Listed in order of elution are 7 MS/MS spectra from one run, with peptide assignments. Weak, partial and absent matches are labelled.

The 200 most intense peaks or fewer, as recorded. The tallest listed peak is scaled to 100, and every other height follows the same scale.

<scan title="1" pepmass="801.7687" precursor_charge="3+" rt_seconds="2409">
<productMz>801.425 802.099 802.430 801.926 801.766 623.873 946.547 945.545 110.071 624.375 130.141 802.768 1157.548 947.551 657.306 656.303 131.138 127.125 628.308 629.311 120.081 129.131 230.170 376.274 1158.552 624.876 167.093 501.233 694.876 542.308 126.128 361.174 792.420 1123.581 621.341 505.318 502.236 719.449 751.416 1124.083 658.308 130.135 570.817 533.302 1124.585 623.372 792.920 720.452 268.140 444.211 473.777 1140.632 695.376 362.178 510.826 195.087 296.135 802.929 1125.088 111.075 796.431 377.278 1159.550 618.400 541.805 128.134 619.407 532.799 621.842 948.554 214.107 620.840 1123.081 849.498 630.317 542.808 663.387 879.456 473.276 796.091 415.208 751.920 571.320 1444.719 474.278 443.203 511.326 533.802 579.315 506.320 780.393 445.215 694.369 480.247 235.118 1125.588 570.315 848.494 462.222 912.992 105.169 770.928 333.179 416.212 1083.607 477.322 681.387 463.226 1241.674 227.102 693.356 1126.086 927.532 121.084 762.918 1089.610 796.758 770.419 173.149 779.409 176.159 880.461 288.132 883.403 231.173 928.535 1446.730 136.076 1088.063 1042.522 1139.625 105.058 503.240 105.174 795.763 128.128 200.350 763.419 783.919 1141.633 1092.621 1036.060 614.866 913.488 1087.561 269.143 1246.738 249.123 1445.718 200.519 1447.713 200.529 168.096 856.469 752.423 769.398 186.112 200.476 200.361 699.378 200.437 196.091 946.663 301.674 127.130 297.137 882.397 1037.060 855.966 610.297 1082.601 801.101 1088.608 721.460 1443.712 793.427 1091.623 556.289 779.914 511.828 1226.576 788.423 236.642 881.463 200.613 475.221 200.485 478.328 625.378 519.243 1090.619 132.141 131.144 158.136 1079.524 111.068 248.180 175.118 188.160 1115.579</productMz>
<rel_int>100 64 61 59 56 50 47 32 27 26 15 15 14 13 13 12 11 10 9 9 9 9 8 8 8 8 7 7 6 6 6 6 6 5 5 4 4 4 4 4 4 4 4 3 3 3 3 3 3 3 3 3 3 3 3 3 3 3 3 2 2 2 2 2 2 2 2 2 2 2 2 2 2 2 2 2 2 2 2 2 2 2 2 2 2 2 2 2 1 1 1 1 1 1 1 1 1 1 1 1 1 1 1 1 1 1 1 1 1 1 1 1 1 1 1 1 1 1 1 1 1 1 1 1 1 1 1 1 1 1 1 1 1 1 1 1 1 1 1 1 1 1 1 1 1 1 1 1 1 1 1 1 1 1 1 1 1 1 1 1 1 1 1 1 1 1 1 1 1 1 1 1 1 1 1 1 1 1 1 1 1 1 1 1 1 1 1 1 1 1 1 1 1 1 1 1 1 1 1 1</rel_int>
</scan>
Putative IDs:
1. [TMT6plex]-CFVNSVYDPEK[TMT6plex]GETK[TMT6plex] | 0.99
Calculated mass: 2402.2760 Da
Source protein: Adenylyl-sulfate reductase subunit alpha (DQK91_00230, A0A6P1ZPA3)
Protein positions: 638-652
Observed mass: 2402.284 Da
Explained peaks:
120.081  immonium F
121.084  immonium F M+1
126.128  reporter ion
127.125  reporter ion
127.130  reporter ion
128.128  reporter ion
128.134  reporter ion
129.131  reporter ion
130.135  reporter ion
130.141  reporter ion
131.138  reporter ion
131.144  reporter ion
132.141  reporter ion M+1
136.076  immonium Y
230.170  tag ion
231.173  tag ion M+1
333.179  b1
376.274  y1
377.278  y1 M+1
475.221  internal VYDP
477.322  y2
478.328  y2 M+1
480.247  b2
510.826  y5++
511.326  y5++ M+1
511.828  y5++ M+2
579.315  b3
614.866  y7-H2O++
623.873  y7++
624.375  y7++ M+1
624.876  y7++ M+2
625.378  y7++ M+3
663.387  y4
681.387  y8++
693.356  b4
762.918  y9++
763.419  y9++ M+1
770.419  internal PEK[TMT6plex]GE
780.393  b5
795.763  parent-H2O+++
796.091  parent-NH3+++
796.431  parent-NH3+++ M+1
801.766  parent+++
802.099  parent+++ M+1
802.430  parent+++ M+2
802.768  parent+++ M+3
855.966  y11++
856.469  y11++ M+1
879.456  b6
880.461  b6 M+1
881.463  b6 M+2
912.992  y12++
913.488  y12++ M+1
1036.060  y14++
1042.522  b7
1157.548  b8
1158.552  b8 M+1
1159.550  b8 M+2
1246.738  y7

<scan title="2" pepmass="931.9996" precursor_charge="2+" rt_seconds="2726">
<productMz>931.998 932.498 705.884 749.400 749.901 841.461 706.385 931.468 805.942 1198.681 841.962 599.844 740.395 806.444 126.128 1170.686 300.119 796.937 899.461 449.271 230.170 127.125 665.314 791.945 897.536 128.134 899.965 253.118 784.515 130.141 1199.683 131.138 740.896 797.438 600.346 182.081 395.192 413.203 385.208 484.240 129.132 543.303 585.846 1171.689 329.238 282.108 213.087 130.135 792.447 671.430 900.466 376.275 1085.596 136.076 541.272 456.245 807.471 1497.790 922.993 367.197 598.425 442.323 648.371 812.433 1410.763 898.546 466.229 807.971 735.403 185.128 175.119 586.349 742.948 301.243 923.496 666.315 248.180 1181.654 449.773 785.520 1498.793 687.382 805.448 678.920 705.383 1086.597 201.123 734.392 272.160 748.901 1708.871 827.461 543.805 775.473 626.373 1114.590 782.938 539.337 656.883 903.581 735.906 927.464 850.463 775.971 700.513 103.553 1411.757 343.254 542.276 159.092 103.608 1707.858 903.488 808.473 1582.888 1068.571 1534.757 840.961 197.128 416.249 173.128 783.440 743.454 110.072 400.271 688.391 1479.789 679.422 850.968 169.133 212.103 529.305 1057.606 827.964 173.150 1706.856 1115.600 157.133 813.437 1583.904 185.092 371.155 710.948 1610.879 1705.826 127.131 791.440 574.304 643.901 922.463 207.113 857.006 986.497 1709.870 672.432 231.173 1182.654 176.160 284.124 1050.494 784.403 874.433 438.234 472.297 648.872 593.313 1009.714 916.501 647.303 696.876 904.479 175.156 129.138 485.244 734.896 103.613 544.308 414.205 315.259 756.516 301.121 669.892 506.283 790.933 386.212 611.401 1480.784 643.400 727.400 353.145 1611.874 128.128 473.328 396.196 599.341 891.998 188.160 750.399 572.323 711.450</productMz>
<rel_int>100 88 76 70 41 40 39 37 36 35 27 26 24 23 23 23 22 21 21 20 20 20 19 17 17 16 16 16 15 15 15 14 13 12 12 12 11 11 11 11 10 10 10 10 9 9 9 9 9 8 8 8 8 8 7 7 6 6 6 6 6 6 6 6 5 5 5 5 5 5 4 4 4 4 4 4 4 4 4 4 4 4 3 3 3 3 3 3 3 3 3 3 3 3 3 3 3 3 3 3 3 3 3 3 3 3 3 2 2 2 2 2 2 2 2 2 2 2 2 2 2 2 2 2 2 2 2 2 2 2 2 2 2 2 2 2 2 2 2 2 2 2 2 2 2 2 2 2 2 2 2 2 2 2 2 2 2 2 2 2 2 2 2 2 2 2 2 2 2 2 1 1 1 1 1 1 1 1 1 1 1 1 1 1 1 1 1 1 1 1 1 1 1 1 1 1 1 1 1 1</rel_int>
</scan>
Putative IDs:
1. [TMT6plex]-VLRPSDGMIPDSIAY | 0.99
Calculated mass: 1861.9811 Da
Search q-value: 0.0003
Source protein: CoB--CoM heterodisulfide reductase iron-sulfur subunit A family protein (DQK91_16370, A0A6P1ZHA7)
Protein positions: 233-247
Observed mass: 1861.985 Da
Termini: one end was not made by the enzyme
Explained peaks:
126.128  reporter ion
127.125  reporter ion
127.131  reporter ion
128.128  reporter ion
128.134  reporter ion
129.132  reporter ion
129.138  reporter ion
130.135  reporter ion
130.141  reporter ion
131.138  reporter ion
136.076  immonium Y
157.133  internal IA-CO
173.128  internal SI-CO
182.081  y1
185.092  internal PS
185.128  internal IA
201.123  internal SI
213.087  internal PD
230.170  tag ion
231.173  tag ion M+1
253.118  y2
272.160  internal SIA
282.108  internal PSD-H2O
300.119  internal PSD
301.121  internal PSD M+1
301.243  a1
329.238  b1
413.203  internal IPDS
414.205  internal IPDS M+1
442.323  b2
484.240  internal PDSIA
485.244  internal PDSIA M+1
543.303  b8++
543.805  b8++ M+1
544.308  b8++ M+2
598.425  b3
599.844  b9++
600.346  b9++ M+1
647.303  y6-H2O
648.371  b10++
648.872  b10++ M+1
665.314  y6
666.315  y6 M+1
696.876  b11-H2O++
705.884  b11++
706.385  b11++ M+1
740.395  b12-H2O++
740.896  b12-H2O++ M+1
749.400  b12++
749.901  b12++ M+1
750.399  b12++ M+2
796.937  b13-H2O++
797.438  b13-H2O++ M+1
805.942  b13++
806.444  b13++ M+1
841.461  b14++
841.962  b14++ M+1
897.536  b6
898.546  b6 M+1
922.993  parent-H2O++
923.496  parent-H2O++ M+1
931.998  parent++
932.498  parent++ M+1
1057.606  a8
1068.571  b8-NH3
1085.596  b8
1086.597  b8 M+1
1170.686  a9
1171.689  a9 M+1
1181.654  b9-NH3
1182.654  b9-NH3 M+1
1198.681  b9
1199.683  b9 M+1
1410.763  b11
1411.757  b11 M+1
1479.789  b12-H2O
1480.784  b12-H2O M+1
1497.790  b12
1498.793  b12 M+1
1534.757  y14
1582.888  a13
1583.904  a13 M+1
1610.879  b13
1611.874  b13 M+1

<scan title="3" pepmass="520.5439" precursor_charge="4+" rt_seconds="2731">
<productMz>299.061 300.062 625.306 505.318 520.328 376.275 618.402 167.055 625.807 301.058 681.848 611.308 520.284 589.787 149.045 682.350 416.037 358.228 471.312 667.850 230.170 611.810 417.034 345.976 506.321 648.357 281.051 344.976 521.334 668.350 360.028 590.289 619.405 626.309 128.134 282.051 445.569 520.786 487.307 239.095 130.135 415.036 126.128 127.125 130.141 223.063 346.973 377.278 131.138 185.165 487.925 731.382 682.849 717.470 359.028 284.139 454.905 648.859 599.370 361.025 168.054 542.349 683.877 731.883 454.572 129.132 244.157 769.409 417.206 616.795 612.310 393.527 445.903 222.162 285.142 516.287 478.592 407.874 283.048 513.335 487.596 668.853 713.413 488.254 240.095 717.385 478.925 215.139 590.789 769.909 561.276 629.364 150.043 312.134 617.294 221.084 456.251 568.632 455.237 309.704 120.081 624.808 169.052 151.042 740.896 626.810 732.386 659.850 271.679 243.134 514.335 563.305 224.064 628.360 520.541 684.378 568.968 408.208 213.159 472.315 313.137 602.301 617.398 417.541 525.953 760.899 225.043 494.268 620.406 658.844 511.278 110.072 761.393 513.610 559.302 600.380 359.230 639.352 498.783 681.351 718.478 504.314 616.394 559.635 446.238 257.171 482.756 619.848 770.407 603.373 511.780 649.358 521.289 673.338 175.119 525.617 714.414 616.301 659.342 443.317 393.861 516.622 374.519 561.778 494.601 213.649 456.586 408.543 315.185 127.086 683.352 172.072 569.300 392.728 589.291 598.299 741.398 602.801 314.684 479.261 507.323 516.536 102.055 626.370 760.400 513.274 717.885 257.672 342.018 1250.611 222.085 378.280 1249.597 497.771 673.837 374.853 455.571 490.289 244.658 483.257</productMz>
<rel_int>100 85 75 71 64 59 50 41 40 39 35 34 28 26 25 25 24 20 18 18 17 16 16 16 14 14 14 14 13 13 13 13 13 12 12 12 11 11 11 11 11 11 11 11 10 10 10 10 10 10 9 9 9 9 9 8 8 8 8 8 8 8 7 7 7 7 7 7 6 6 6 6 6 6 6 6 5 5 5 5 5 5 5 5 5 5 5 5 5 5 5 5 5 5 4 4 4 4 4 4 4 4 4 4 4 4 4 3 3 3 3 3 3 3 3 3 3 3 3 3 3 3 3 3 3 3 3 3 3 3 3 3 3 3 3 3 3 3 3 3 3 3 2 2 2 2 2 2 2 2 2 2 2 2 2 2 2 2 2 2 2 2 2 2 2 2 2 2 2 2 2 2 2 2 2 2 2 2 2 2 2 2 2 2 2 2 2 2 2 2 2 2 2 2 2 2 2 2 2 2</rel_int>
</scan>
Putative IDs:
1. [TMT6plex]-QIAGNAGLEGAIVLEK[TMT6plex] + a calcium ion in place of two protons (+37.947 Da) (site open) | 0.90
Source protein: Chaperonin GroEL (groL, A0A6P1ZMB9)
Protein positions: 452-467
Observed mass: 2078.146 Da
Explained peaks:
102.055  immonium E
126.128  reporter ion
127.125  reporter ion
128.134  reporter ion
129.132  reporter ion
130.135  reporter ion
130.141  reporter ion
131.138  reporter ion
230.170  tag ion
244.157  y2-H2O++
244.658  y2-H2O++ M+1
309.704  y3++
358.228  b1
359.230  b1 M+1
376.275  y1
377.278  y1 M+1
378.280  y1 M+2
443.317  a2
471.312  b2
472.315  b2 M+1
487.307  y2-H2O
505.318  y2
506.321  y2 M+1
507.323  y2 M+2
516.287  parent-NH3++++
516.536  parent-NH3++++ M+1
520.541  parent++++
542.349  b3
563.305  y8++
599.370  b4
618.402  y3
619.405  y3 M+1
619.848  y9++
620.406  y3 M+2
639.352  y10-H2O++
648.357  y10++
648.859  y10++ M+1
649.358  y10++ M+2
683.877  y11++
684.378  y11++ M+1
713.413  b5
714.414  b5 M+1
717.470  y4
718.478  y4 M+1
740.896  y12++
741.398  y12++ M+1
760.400  y13-H2O++
760.899  y13-NH3++
769.409  y13++
769.909  y13++ M+1
770.407  y13++ M+2
1249.597  b11

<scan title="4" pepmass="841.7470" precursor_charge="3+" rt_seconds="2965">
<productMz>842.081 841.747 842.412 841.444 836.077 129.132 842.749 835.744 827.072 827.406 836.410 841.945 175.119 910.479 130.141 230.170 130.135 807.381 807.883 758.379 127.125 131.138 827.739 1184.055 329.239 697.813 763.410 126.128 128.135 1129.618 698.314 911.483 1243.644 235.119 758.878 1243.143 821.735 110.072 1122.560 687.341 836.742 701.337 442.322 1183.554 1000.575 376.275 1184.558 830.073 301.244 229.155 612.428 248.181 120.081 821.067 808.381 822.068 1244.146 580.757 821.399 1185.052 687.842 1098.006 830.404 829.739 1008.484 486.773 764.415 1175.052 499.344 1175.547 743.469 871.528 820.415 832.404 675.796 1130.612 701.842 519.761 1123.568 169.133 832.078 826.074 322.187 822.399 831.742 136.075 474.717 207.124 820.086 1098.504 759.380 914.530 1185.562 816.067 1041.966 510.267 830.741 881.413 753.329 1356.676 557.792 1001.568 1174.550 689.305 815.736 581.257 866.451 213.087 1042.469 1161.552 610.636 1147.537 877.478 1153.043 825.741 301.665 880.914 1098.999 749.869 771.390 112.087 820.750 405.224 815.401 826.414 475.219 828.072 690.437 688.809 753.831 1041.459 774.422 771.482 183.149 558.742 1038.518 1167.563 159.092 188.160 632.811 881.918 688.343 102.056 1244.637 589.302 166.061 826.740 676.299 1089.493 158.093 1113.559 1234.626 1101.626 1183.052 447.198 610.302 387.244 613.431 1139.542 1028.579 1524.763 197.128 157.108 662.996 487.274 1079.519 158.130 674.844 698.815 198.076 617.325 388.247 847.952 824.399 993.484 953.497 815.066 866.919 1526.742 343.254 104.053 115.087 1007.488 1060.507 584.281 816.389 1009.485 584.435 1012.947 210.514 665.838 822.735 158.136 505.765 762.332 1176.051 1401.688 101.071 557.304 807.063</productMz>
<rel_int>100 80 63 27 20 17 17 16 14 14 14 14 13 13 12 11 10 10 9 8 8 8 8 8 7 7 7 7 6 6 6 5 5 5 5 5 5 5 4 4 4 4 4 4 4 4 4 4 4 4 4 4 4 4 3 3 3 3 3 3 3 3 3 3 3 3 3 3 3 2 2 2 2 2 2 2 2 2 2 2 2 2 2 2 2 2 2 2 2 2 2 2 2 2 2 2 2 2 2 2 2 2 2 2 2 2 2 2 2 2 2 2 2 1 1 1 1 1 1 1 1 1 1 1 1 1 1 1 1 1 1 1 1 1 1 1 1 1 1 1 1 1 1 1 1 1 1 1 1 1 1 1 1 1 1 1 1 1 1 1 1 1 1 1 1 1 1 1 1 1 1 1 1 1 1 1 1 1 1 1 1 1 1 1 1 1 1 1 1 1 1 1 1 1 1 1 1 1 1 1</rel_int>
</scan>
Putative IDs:
1. [TMT6plex]-VLGIMQEEPHPDFPGVSTFR plus a calcium ion in place of two protons (+37.947 Da), site not determined | 0.90
Source protein: Tripartite tricarboxylate transporter substrate binding protein (DQK91_02585, A0A6P1ZQS4)
Protein positions: 217-236
Observed mass: 2522.219 Da
Explained peaks:
101.071  immonium Q
102.056  immonium E
104.053  immonium M
110.072  immonium H
112.087  immonium R-NH3
120.081  immonium F
126.128  reporter ion
127.125  reporter ion
128.135  reporter ion
129.132  reporter ion
130.135  reporter ion
130.141  reporter ion
131.138  reporter ion
157.108  y1-H2O
158.093  y1-NH3
175.119  y1
207.124  internal PH-CO
213.087  internal PD
230.170  tag ion
235.119  internal PH
301.244  a1
322.187  y2
329.239  b1
405.224  y3-H2O
442.322  b2
447.198  internal PHPD
499.344  b3
510.267  y4
584.435  a4
589.302  internal PGVSTF
612.428  b4
613.431  b4 M+1
701.337  b10++
701.842  b10++ M+1
743.469  b5
749.869  b11++
763.410  y7
764.415  y7 M+1
807.381  b12++
807.883  b12++ M+1
808.381  b12++ M+2
835.744  parent-H2O+++
836.077  parent-H2O+++ M+1
836.410  parent-H2O+++ M+2
836.742  parent-H2O+++ M+3
841.747  parent+++
842.081  parent+++ M+1
842.412  parent+++ M+2
842.749  parent+++ M+3
871.528  b6
880.914  b13++
881.413  b13++ M+1
881.918  b13++ M+2
910.479  y8
911.483  y8 M+1
1007.488  b16++
1008.484  y9-NH3
1009.485  y9-NH3 M+1
1012.947  y17++
1038.518  b7
1041.459  y18++
1041.966  y18++ M+1
1042.469  y18++ M+2
1089.493  y19-NH3++
1098.006  y19++
1098.504  y19++ M+1
1098.999  y19++ M+2
1122.560  y10
1123.568  y10 M+1
1167.563  b8
1356.676  y12

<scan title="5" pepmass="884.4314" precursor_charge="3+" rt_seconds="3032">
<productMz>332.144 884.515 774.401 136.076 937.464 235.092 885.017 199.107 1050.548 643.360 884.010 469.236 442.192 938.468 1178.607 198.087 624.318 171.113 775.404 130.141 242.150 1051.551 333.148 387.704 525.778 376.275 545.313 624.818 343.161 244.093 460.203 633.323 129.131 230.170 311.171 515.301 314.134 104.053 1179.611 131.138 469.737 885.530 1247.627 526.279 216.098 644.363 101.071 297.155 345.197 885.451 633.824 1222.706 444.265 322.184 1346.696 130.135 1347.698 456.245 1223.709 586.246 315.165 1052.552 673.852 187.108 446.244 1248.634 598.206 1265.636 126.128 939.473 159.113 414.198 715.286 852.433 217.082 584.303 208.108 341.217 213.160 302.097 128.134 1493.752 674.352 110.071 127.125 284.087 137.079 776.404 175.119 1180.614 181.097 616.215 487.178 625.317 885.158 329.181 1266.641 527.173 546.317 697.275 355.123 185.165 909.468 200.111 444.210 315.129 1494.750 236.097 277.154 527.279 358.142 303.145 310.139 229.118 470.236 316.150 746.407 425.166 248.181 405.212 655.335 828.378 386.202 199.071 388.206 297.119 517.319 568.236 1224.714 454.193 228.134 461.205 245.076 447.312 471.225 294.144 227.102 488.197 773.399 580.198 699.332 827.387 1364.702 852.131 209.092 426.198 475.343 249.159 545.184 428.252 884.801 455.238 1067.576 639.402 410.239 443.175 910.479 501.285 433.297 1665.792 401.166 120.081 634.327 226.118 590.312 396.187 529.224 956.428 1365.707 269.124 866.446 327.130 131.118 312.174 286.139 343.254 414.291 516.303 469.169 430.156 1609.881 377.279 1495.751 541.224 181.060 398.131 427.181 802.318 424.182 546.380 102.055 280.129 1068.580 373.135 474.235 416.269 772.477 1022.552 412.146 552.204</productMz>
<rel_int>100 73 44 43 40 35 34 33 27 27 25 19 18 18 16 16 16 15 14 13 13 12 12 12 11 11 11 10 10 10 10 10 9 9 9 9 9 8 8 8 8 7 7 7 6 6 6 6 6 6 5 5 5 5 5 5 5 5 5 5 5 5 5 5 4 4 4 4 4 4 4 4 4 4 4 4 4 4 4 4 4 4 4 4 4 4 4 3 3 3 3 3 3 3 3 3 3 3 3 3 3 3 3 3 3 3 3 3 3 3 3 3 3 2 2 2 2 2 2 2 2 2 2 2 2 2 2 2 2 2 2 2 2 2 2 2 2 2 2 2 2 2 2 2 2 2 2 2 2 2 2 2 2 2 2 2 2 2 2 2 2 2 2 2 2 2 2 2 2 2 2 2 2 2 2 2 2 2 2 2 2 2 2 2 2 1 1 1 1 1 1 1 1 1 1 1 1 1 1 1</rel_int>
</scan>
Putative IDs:
1. [TMT6plex]-DVAQMYLQSVEGDAN[Deamidated]GAVIQPTD | 0.85
Calculated mass: 2650.2635 Da
Source protein: Short chain dehydrogenase (E8L03_02285, A0ABX6NDD9)
Protein positions: 177-199
Observed mass: 2650.272 Da
Explained peaks:
101.071  immonium Q
102.055  immonium E
104.053  immonium M
126.128  reporter ion
127.125  reporter ion
128.134  reporter ion
129.131  reporter ion
130.135  reporter ion
130.141  reporter ion
131.138  reporter ion
136.076  immonium Y
137.079  immonium Y M+1
159.113  internal SV-CO
171.113  internal VA
181.097  internal PT-H2O
185.165  internal VI-CO
187.108  internal SV
198.087  internal QS-H2O
199.107  internal PT
200.111  internal PT M+1
213.160  internal VI
216.098  internal QS
217.082  y2-H2O
226.118  internal QP
228.134  internal GAV
229.118  internal VE
230.170  tag ion
235.092  y2
236.097  y2 M+1
242.150  internal LQ
244.093  internal GDA
249.159  internal YL-CO
277.154  internal YL
284.087  internal EGD-H2O
286.139  internal VEG
297.155  internal QSV-H2O
302.097  internal EGD
311.171  internal LQS-H2O
312.174  internal LQS-H2O M+1
314.134  y3-H2O
315.129  internal AN[Deamidated]GA
315.165  internal QSV
316.150  internal SVE
329.181  internal LQS
332.144  y3
333.148  y3 M+1
341.217  internal VIQ
343.161  internal N[Deamidated]GAV
345.197  b1
373.135  internal EGDA
401.166  internal VEGD
405.212  internal YLQ
416.269  a2
428.252  internal LQSV
442.192  y4-H2O
443.175  y4-NH3
444.210  internal QSVE
444.265  b2
460.203  y4
461.205  y4 M+1
515.301  b3
516.303  b3 M+1
643.360  b4
644.363  b4 M+1
655.335  y6-NH3
746.407  a5
774.401  b5
775.404  b5 M+1
776.404  b5 M+2
909.468  a6
910.479  a6 M+1
937.464  b6
938.468  b6 M+1
939.473  b6 M+2
1022.552  a7
1050.548  b7
1051.551  b7 M+1
1052.552  b7 M+2
1178.607  b8
1179.611  b8 M+1
1180.614  b8 M+2
1247.627  b9-H2O
1248.634  b9-H2O M+1
1265.636  b9
1266.641  b9 M+1
1346.696  b10-H2O
1347.698  b10-H2O M+1
1364.702  b10
1365.707  b10 M+1
1493.752  b11
1494.750  b11 M+1
1495.751  b11 M+2
1665.792  b13

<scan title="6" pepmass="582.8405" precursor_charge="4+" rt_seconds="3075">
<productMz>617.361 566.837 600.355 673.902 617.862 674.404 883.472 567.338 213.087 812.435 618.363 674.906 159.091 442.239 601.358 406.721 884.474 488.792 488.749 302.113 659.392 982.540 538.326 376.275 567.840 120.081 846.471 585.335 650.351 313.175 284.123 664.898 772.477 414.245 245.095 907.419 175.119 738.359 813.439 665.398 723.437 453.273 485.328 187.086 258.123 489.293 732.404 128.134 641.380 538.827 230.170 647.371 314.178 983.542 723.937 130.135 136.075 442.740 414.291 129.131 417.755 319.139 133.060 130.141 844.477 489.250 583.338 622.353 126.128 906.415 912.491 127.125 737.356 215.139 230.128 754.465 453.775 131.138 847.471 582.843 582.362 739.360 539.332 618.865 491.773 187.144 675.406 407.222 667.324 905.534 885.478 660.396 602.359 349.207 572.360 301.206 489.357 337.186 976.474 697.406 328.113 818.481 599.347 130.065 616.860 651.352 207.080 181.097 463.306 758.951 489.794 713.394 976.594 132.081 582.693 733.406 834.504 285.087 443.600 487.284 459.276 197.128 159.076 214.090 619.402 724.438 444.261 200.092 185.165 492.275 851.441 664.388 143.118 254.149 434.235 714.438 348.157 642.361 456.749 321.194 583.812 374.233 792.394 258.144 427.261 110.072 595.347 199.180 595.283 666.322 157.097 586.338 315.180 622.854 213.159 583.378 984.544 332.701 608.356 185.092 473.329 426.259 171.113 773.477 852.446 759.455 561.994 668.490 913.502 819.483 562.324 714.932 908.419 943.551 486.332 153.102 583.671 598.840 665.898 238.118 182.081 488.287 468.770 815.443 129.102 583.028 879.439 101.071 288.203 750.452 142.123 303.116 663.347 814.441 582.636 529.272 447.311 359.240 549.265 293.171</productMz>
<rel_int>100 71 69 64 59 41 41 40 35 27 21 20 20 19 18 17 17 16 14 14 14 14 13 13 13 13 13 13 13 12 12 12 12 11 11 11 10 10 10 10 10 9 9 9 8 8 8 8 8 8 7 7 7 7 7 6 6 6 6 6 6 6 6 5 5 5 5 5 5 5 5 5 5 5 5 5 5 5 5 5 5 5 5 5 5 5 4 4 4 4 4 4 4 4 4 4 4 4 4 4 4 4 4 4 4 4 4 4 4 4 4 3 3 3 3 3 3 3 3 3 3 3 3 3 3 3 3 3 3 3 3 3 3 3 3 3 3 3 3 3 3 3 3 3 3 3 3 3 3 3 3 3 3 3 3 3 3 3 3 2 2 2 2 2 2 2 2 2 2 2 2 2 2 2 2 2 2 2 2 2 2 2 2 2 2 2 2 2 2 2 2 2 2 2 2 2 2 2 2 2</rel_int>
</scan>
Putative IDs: not identified
Observed mass: 2327.333 Da

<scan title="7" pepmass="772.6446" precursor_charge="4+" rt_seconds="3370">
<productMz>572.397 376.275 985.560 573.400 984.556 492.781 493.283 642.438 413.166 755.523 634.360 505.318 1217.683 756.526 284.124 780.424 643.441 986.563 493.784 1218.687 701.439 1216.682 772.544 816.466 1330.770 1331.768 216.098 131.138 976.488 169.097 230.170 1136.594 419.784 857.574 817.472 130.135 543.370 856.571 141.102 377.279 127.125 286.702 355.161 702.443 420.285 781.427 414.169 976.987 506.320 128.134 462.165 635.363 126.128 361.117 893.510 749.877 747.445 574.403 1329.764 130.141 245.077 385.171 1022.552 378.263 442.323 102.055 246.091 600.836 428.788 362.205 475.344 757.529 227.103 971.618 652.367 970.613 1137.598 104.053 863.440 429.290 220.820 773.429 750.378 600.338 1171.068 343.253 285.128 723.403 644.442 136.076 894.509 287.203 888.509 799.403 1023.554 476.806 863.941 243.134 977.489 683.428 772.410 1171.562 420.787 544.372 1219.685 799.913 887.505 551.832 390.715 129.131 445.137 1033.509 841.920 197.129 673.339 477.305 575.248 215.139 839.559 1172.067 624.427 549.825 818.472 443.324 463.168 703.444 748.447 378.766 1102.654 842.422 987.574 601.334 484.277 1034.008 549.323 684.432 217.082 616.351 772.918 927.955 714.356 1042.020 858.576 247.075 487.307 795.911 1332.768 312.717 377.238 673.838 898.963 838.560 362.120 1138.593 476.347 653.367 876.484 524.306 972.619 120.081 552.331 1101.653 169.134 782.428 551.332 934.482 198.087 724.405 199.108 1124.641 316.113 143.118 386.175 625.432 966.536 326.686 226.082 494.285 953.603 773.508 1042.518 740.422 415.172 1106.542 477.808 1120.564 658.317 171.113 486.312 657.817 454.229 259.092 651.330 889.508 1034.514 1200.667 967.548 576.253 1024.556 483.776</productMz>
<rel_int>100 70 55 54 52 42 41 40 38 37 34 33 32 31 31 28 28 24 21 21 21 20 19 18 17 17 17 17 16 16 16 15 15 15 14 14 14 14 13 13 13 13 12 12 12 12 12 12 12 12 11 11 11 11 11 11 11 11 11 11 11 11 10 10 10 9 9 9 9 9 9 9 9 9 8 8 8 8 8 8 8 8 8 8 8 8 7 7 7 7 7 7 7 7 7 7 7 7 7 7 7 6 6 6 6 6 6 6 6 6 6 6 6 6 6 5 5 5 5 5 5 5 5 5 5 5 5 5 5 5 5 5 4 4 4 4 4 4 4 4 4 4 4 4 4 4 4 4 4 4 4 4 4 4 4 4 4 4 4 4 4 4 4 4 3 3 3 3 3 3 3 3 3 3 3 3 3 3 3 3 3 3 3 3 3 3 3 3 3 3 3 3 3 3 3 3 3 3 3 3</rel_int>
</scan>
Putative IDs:
1. [TMT6plex]-FFQAGLENPEQVALATDEELEEK[TMT6plex] + a sodium ion in place of a proton (+21.982 Da) (site open) | 0.90
Source protein: Transcription termination/antitermination protein NusA (nusA, A0A6P1ZGN3)
Protein positions: 367-389
Observed mass: 3086.549 Da
Explained peaks:
102.055  immonium E
120.081  immonium F
126.128  reporter ion
127.125  reporter ion
128.134  reporter ion
129.131  reporter ion
130.135  reporter ion
130.141  reporter ion
131.138  reporter ion
230.170  tag ion
355.161  internal PEQ
376.275  y1
377.238  b1
377.279  y1 M+1
454.229  internal LENP
487.307  y2-H2O
505.318  y2
506.320  y2 M+1
524.306  b2
616.351  y3-H2O
634.360  y3
635.363  y3 M+1
652.367  b3
653.367  b3 M+1
657.817  y9++
658.317  y9++ M+1
714.356  y10++
723.403  b4
724.405  b4 M+1
747.445  y4
748.447  y4 M+1
749.877  y11++
750.378  y11++ M+1
780.424  b5
781.427  b5 M+1
782.428  b5 M+2
799.403  y12++
863.440  y13++
863.941  y13++ M+1
876.484  y5
893.510  b6
894.509  b6 M+1
927.955  y14++
976.488  y15++
976.987  y15++ M+1
977.489  y15++ M+2
1022.552  b7
1023.554  b7 M+1
1024.556  b7 M+2
1033.509  y16++
1034.008  y16++ M+1
1034.514  y16++ M+2
1136.594  b8
1137.598  b8 M+1
1138.593  b8 M+2

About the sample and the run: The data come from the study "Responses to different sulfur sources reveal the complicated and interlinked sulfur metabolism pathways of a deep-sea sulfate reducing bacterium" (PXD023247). The specimen is from Oceanidesulfovibrio marinus. Experimental condition: run type: fraction series; strain: CS1; material: cells. enzyme=trypsin. Instrument: Q Exactive Plus (fragmentation by HCD).